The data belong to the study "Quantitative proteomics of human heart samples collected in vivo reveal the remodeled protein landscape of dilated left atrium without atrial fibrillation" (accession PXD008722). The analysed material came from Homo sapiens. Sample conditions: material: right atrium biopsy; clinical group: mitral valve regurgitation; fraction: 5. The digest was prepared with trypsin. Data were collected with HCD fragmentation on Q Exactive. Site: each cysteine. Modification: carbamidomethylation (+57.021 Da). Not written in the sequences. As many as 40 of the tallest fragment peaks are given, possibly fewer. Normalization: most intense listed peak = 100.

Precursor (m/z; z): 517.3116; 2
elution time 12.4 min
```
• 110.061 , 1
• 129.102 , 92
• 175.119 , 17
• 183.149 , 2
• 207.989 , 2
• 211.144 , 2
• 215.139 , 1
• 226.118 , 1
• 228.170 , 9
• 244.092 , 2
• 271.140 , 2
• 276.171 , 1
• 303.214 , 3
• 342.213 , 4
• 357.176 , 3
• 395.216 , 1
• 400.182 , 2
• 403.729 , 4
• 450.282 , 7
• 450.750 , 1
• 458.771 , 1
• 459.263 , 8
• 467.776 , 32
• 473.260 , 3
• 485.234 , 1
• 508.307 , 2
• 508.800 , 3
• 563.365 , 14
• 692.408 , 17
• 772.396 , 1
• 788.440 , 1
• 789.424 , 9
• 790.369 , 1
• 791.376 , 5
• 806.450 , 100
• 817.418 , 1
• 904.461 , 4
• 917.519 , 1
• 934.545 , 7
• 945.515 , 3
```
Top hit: VKNELFKR [99%]
Formula: C47H80N14O12; Calculated mass: 1032.6080 Da; Share of listed intensity explained: 67%; Bond coverage: 7 of 7; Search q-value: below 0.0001; Observed mass: 1032.609 Da; Residues whose order the peaks leave open: none
Peak labels: 175.119 y1; 211.144 b2-NH3; 228.170 b2; 244.092 internal NE; 276.171 internal FK; 303.214 y2; 342.213 b3; 357.176 internal NEL; 395.216 y6-NH3++; 403.729 y6++; 450.282 y3; 458.771 y7-H2O++; 459.263 y7-NH3++; 467.776 y7++; 508.307 prec-H2O++; 508.800 prec-NH3++; 563.365 y4; 692.408 y5; 788.440 y6-H2O; 789.424 y6-NH3; 806.450 y6; 917.519 y7-NH3; 934.545 y7